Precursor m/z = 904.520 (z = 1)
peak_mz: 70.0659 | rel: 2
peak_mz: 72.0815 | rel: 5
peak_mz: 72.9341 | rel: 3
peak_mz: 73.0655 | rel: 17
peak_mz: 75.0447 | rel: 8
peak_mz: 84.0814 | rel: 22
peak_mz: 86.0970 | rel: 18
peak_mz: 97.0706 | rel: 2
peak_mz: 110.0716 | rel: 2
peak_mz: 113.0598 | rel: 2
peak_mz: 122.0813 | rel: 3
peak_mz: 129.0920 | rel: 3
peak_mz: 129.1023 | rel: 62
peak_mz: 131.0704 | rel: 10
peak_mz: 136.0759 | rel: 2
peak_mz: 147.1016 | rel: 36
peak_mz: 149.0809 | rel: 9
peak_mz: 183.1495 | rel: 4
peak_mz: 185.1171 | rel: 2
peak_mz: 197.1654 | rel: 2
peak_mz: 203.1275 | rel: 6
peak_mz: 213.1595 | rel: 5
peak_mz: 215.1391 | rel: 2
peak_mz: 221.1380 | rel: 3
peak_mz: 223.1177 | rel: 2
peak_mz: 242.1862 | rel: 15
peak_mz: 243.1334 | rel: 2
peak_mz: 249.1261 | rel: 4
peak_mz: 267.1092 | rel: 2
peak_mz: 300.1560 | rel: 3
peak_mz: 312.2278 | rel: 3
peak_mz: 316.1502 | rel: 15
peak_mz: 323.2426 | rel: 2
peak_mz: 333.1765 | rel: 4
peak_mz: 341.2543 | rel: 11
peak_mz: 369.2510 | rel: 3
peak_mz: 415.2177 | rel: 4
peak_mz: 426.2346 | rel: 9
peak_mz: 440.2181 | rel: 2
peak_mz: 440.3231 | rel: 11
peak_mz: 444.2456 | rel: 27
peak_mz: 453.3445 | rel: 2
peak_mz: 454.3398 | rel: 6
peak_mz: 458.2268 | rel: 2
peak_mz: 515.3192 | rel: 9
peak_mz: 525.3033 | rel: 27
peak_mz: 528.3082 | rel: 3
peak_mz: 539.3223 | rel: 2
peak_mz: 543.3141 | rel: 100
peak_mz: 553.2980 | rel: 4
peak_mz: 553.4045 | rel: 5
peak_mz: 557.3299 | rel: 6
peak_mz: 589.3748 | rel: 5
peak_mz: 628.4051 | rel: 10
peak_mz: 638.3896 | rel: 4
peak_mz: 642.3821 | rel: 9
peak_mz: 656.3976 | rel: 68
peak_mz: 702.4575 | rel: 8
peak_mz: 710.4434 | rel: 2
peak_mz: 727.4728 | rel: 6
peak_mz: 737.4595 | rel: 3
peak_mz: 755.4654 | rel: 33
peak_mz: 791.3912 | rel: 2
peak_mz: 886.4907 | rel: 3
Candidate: SDLKVIVM - very strong
Mods: none | Chemical formula: C40H73N9O12S | Explained intensity: 63% | Backbone bonds with an ion: 6 of 7 | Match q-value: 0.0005 | Protein match: ATP-dependent RNA helicase DHX15 (DHX15, O43143) | Location: 284-291 | Taxon: Homo sapiens | Precursor neutral mass: 903.513 Da | Stretches of unproven order: S1-D2
Peak labels:
peak_mz: 70.0659 | rel: 2 | ion: ?
peak_mz: 72.0815 | rel: 5 | ion: imm(V)
peak_mz: 72.9341 | rel: 3 | ion: ?
peak_mz: 73.0655 | rel: 17 | ion: ?
peak_mz: 75.0447 | rel: 8 | ion: ?
peak_mz: 84.0814 | rel: 22 | ion: imm(K-17)
peak_mz: 86.0970 | rel: 18 | ion: imm(L/I)
peak_mz: 97.0706 | rel: 2 | ion: ?
peak_mz: 110.0716 | rel: 2 | ion: ?
peak_mz: 113.0598 | rel: 2 | ion: ?
peak_mz: 122.0813 | rel: 3 | ion: ?
peak_mz: 129.0920 | rel: 3 | ion: ?
peak_mz: 129.1023 | rel: 62 | ion: ?
peak_mz: 131.0704 | rel: 10 | ion: ?
peak_mz: 136.0759 | rel: 2 | ion: ?
peak_mz: 147.1016 | rel: 36 | ion: ?
peak_mz: 149.0809 | rel: 9 | ion: ?
peak_mz: 183.1495 | rel: 4 | ion: ?
peak_mz: 185.1171 | rel: 2 | ion: ?
peak_mz: 197.1654 | rel: 2 | ion: ?
peak_mz: 203.1275 | rel: 6 | ion: ?
peak_mz: 213.1595 | rel: 5 | ion: int(VI)
peak_mz: 215.1391 | rel: 2 | ion: ?
peak_mz: 221.1380 | rel: 3 | ion: ?
peak_mz: 223.1177 | rel: 2 | ion: ?
peak_mz: 242.1862 | rel: 15 | ion: int(LK)
peak_mz: 243.1334 | rel: 2 | ion: ?
peak_mz: 249.1261 | rel: 4 | ion: y2
peak_mz: 267.1092 | rel: 2 | ion: ?
peak_mz: 300.1560 | rel: 3 | ion: ?
peak_mz: 312.2278 | rel: 3 | ion: int(VIV)
peak_mz: 316.1502 | rel: 15 | ion: b3
peak_mz: 323.2426 | rel: 2 | ion: ?
peak_mz: 333.1765 | rel: 4 | ion: ?
peak_mz: 341.2543 | rel: 11 | ion: int(LKV)
peak_mz: 369.2510 | rel: 3 | ion: ?
peak_mz: 415.2177 | rel: 4 | ion: ?
peak_mz: 426.2346 | rel: 9 | ion: b4-18
peak_mz: 440.2181 | rel: 2 | ion: ?
peak_mz: 440.3231 | rel: 11 | ion: int(KVIV)
peak_mz: 444.2456 | rel: 27 | ion: b4
peak_mz: 453.3445 | rel: 2 | ion: ?
peak_mz: 454.3398 | rel: 6 | ion: int(LKVI)
peak_mz: 458.2268 | rel: 2 | ion: ?
peak_mz: 515.3192 | rel: 9 | ion: a5
peak_mz: 525.3033 | rel: 27 | ion: b5-18
peak_mz: 528.3082 | rel: 3 | ion: ?
peak_mz: 539.3223 | rel: 2 | ion: ?
peak_mz: 543.3141 | rel: 100 | ion: b5
peak_mz: 553.2980 | rel: 4 | ion: ?
peak_mz: 553.4045 | rel: 5 | ion: ?
peak_mz: 557.3299 | rel: 6 | ion: ?
peak_mz: 589.3748 | rel: 5 | ion: y5
peak_mz: 628.4051 | rel: 10 | ion: a6
peak_mz: 638.3896 | rel: 4 | ion: b6-18
peak_mz: 642.3821 | rel: 9 | ion: ?
peak_mz: 656.3976 | rel: 68 | ion: b6
peak_mz: 702.4575 | rel: 8 | ion: y6
peak_mz: 710.4434 | rel: 2 | ion: ?
peak_mz: 727.4728 | rel: 6 | ion: a7
peak_mz: 737.4595 | rel: 3 | ion: b7-18
peak_mz: 755.4654 | rel: 33 | ion: b7
peak_mz: 791.3912 | rel: 2 | ion: ?
peak_mz: 886.4907 | rel: 3 | ion: ?

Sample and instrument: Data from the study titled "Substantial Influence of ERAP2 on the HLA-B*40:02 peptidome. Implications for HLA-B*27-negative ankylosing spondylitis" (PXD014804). Source species: Homo sapiens. Sample details: strain: HMy2.C1R transfected with HLA-B*40:02; material: B lymphoblastoid cells; extract: HLA class I-bound peptides (W6/32 immunoaffinity, acid elution). No protease was added before measurement. Instrument = Q Exactive; fragmentation = HCD.